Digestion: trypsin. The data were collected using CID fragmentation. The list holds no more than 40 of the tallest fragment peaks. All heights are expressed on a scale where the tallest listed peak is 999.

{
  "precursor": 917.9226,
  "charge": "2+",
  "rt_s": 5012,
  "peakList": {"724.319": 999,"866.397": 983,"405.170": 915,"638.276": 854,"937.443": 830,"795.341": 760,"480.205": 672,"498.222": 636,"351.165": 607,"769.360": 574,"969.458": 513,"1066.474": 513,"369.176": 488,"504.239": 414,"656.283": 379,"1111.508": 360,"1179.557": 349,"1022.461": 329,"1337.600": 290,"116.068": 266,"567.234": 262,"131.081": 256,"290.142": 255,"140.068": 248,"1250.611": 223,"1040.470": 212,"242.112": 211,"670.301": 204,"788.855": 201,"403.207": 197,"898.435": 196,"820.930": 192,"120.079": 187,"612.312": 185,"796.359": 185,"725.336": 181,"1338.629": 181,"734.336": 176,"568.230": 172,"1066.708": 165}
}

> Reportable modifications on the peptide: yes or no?
Yes. Modification entry: cyclisation to pyroglutamate on the N-terminus.

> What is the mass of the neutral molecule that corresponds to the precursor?
The expression (m/z − 1.00728) × 2 evaluates to 1833.831 Da.

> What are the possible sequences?
* (pyro)-QVGTESALEAAAGYVDDR - secure

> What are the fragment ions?
290.142 y2
351.165 b4-H2O
369.176 b4
405.170 y3
480.205 b5-H2O
498.222 b5
504.239 y4
567.234 b6-H2O
568.230 b6-NH3
638.276 b7-H2O
656.283 b7
724.319 y6
725.336 y14-NH3++
769.360 b8
866.397 y8
937.443 y9
969.458 b10
1022.461 b11-H2O
1040.470 b11
1066.474 y10
1111.508 b12
1179.557 y11
1250.611 y12
1337.600 y13

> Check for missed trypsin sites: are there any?
No.